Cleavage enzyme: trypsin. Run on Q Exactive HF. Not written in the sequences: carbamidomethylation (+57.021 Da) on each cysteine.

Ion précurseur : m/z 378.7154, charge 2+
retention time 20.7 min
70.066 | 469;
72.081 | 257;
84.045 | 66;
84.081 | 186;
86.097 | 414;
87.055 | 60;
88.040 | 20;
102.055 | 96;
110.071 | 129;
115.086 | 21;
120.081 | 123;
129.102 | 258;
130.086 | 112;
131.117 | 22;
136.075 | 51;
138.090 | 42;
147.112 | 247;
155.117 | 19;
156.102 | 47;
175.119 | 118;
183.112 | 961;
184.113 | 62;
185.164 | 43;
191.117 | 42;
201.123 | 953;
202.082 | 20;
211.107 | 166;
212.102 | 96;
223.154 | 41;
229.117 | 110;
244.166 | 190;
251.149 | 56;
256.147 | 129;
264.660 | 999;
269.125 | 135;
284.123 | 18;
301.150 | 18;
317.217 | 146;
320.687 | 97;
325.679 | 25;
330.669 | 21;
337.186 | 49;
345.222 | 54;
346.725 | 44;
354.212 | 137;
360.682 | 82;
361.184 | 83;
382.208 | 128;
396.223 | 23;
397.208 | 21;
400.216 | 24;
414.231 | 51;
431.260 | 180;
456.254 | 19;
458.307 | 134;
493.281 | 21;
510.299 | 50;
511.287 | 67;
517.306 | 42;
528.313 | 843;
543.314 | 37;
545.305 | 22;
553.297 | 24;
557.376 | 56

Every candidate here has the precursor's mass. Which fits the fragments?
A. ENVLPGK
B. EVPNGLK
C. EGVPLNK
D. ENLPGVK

B
The matched b and y ions number 3 for A, 6 for B, 1 for C and 1 for D.

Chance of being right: 0.95
Matched peaks: 70.066 immonium P; 72.081 immonium V; 84.045 immonium E-H2O; 84.081 immonium K-NH3; 86.097 immonium L/I; 87.055 immonium N; 102.055 a1; 129.102 y1-H2O; 130.086 y1-NH3; 147.112 y1; 201.123 a2; 211.107 b2-H2O; 212.102 internal PN; 229.117 b2; 256.147 y5-NH3 2+; 264.660 y5 2+; 269.125 internal PNG; 317.217 y3; 382.208 internal PNGL; 414.231 y4-NH3; 431.260 y4; 511.287 y5-NH3; 528.313 y5